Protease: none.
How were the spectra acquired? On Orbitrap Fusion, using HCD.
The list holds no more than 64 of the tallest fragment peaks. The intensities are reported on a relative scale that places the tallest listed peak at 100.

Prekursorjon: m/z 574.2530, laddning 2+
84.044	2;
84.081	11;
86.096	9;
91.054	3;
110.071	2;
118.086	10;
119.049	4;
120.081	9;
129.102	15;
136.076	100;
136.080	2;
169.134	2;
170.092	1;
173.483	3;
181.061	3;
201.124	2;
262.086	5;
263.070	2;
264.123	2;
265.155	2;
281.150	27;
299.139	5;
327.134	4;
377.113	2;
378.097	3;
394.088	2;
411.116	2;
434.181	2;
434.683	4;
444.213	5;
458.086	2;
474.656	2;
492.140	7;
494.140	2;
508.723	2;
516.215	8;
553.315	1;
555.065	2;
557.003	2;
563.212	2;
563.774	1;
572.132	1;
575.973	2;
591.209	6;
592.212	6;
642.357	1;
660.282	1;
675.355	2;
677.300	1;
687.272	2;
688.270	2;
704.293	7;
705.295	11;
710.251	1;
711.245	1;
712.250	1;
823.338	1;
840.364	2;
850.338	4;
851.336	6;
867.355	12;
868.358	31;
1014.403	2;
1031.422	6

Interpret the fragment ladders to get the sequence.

The precursor sits at m/z 574.2530 with charge 2+, so the neutral mass is 1146.491 Da.

Starting from water plus a proton (19.018), the y series reads from the C-terminus:
y1 118.086: +99.068 = V
y2 281.150: +163.064 = Y
y3 444.213: +163.063 = Y
Final y -> MH+: 703.29 = a stretch of undetermined residues

With a proton (1.007) as the starting point, the b ladder from the N-terminus reads:
b2 262.086: +261.079 = a gap that fits M(+15.99) + N (order open)
b3 377.113: +115.027 = D
b4 492.140: +115.027 = D
b5 591.209: +99.069 = V
b6 704.293: +113.084 = L/I
b7 867.355: +163.062 = Y
Beyond the last b ion, up to the whole peptide (MH+, less water): 262.13 = a gap that fits V + Y (order open)

These singly charged ions give only part of the sequence: <gap 261.079>DDVLYYV. I and L are not distinguished.

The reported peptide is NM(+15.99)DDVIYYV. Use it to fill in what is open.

- NM(+15.99): calculated 261.078, observed 261.079
Whole peptide: calculated 1146.490 Da, measured 1146.491.

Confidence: 0.99
Ion assignments: 86.096 [immonium L/I]; 118.086 [y1]; 136.076 [immonium Y]; 262.086 [b2]; 263.070 [internal M(+15.99)D]; 281.150 [y2]; 299.139 [internal YY-CO]; 327.134 [internal YY]; 377.113 [b3]; 378.097 [internal M(+15.99)DD]; 444.213 [y3]; 492.140 [b4]; 563.212 [a5]; 591.209 [b5]; 687.272 [b6-NH3]; 704.293 [b6]; 867.355 [b7]